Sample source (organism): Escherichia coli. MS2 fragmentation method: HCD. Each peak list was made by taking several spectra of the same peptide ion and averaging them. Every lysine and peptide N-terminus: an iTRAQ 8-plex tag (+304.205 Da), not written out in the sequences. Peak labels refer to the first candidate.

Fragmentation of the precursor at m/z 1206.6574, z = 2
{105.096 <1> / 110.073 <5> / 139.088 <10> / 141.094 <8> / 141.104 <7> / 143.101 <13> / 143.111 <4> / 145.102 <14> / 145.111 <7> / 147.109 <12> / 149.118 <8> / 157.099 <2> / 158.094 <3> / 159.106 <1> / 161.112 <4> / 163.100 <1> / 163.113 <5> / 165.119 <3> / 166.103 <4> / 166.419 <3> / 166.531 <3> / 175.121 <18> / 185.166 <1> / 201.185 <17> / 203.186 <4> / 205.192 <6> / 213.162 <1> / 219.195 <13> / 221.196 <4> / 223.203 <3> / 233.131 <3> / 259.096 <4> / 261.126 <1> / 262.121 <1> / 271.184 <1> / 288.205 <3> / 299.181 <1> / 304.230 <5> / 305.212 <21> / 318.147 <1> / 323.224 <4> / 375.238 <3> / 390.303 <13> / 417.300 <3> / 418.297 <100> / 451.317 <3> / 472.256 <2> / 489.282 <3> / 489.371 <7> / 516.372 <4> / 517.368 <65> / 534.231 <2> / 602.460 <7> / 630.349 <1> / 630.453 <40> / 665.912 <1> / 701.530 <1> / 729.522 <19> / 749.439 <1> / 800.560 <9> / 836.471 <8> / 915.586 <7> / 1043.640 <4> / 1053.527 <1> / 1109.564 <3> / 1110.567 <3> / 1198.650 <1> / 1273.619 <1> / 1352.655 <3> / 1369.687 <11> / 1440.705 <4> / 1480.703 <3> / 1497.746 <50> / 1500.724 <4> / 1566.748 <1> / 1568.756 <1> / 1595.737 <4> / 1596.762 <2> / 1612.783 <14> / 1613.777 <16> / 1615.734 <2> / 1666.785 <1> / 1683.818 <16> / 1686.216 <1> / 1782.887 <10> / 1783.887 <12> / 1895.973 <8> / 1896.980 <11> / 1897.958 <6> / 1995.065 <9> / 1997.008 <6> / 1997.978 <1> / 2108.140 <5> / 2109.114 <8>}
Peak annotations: 175.12 is y1 +R | 288.21 is y2 +L | 375.24 is y3 +S | 489.28 is y4 +N | 749.44 is y6 +LF | 836.47 is y7 +S | 1109.56 is y10 +GSE | 1369.69 is y12 +PY | 1440.71 is y13 +A | 1497.75 is y14 +G | 1612.78 is y15 +N[+0.9840] | 1683.82 is y16 +A | 1782.89 is y17 +V | 1895.97 is y18 +I | 1995.07 is y19 +V | 418.30 is b1 +I | 517.37 is b2 +V | 630.45 is b3 +I | 729.52 is b4 +V | 800.56 is b5 +A | 915.59 is b6 +N[+0.9840] | 1043.64 is b8 +GA | 158.09 is y1-NH3 | 271.18 is y2-NH3 | 472.26 is y4-NH3 | 1352.66 is y12-NH3 | 1480.70 is y14-NH3 | 1595.74 is y15-NH3 | 1666.79 is y16-NH3 | 2108.14 is b18-NH3 | 390.30 is a1 | 489.37 is a2 | 602.46 is a3 | 701.53 is a4 | 185.17 is int VI-CO | 213.16 is int VI | 233.13 is int PY-CO | 261.13 is int PY | 262.12 is int FN | 318.15 is int PYG | 534.23 is int PYGSE | 305.21 is cleaved tag | 1110.57 is y10 iso1 | 1596.76 is y15-NH3 iso1 | 1613.78 is y15 iso1 | 1783.89 is y17 iso1 | 1896.98 is y18 iso1 | 1897.96 is y18 iso2 | 2109.11 is b18-NH3 iso1
Potential peptides:
  IVIVAN[+0.9840]GAPYGSESLFNSLR (prob. 99%)
Mods: deamidation on N6
Molecular formula: C102[13C]7H174N27[15N]O33
Calculated monoisotopic mass: 2411.3003 Da
Bond coverage: 15 of 19